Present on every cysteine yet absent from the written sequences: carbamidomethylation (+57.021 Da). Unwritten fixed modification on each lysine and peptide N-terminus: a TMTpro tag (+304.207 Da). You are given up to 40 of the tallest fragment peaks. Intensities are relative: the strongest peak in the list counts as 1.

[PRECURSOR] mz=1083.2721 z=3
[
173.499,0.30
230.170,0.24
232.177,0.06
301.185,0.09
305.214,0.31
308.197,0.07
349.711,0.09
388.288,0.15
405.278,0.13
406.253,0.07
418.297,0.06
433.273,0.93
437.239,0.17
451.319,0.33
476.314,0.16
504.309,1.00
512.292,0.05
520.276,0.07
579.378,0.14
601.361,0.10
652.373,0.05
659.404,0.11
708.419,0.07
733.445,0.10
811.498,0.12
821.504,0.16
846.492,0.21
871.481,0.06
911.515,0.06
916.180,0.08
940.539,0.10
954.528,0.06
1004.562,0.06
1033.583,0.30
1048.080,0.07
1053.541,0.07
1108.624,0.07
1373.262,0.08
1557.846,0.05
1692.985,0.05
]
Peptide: QAPPLETLSVSEPEKPDLEQK
Confidence: 90%
Chemical formula: C126[13C]21H242N28[15N]6O46
Precursor mass error: -6.9 ppm
Backbone bonds with an ion: 13 of 20
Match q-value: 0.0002
Source protein: Similar to alpha4-b protein (Predicted) (Igbp1b, A6IMM1)
Residues: 292-312
Species: Rattus norvegicus
Fragment matches: {"y1": 451.319, "y2": 579.378, "y3": 708.419, "y4": 821.504, "y6": 1033.583, "y7²⁺": 733.445, "y9²⁺": 846.492, "y11²⁺": 954.528, "b1": 433.273, "b2": 504.309, "b3": 601.361, "b5": 811.498, "b6": 940.539, "a1": 405.278, "a2": 476.314, "internal PPL": 308.197, "internal PPLE": 437.239, "internal PEK": 659.404, "internal PEKPD": 871.481, "whole tag": 305.214}

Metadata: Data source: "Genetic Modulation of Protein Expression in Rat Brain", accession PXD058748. Species sampled: Rattus norvegicus. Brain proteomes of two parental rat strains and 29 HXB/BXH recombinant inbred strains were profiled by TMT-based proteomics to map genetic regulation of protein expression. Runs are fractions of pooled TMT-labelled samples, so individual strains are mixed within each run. Proteolysis was carried out with trypsin. MS/MS on Orbitrap Fusion, fragmentation by HCD.